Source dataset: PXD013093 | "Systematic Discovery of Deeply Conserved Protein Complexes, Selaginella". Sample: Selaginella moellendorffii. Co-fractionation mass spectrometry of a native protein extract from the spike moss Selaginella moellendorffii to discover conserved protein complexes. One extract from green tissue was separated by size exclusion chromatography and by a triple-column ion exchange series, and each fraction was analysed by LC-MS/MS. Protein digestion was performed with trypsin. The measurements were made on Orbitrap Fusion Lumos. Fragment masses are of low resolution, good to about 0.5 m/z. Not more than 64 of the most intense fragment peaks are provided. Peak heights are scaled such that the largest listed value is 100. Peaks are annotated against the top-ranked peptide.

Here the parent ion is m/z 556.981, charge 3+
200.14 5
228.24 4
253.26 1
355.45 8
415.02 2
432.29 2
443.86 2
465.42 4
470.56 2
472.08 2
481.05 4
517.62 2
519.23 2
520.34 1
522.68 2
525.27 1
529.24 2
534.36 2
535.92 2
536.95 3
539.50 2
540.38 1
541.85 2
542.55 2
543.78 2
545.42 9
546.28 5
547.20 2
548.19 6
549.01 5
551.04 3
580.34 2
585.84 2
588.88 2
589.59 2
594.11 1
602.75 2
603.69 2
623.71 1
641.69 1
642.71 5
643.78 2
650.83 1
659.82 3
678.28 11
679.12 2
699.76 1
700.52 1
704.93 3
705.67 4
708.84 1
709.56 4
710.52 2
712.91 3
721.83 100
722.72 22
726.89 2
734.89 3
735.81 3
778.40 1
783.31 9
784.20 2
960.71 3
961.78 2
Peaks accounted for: 228.24: b2, 465.42: y4, 481.05: b9^2, 517.62: y9^2, 642.71: y11^2, 678.28: y12^2, 709.56: y6, 721.83: y13^2, 960.71: b9, 961.78: b9 iso1
Assignment: NLSALHPLNPFLVPH
Reliability: near certain
Elemental formula: C79H121N21O19 | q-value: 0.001 | Precursor neutral mass: 1667.921 Da | Order not shown by the fragments: N1-L2, L5-H6, P7-N9, P10-F11, L12-H15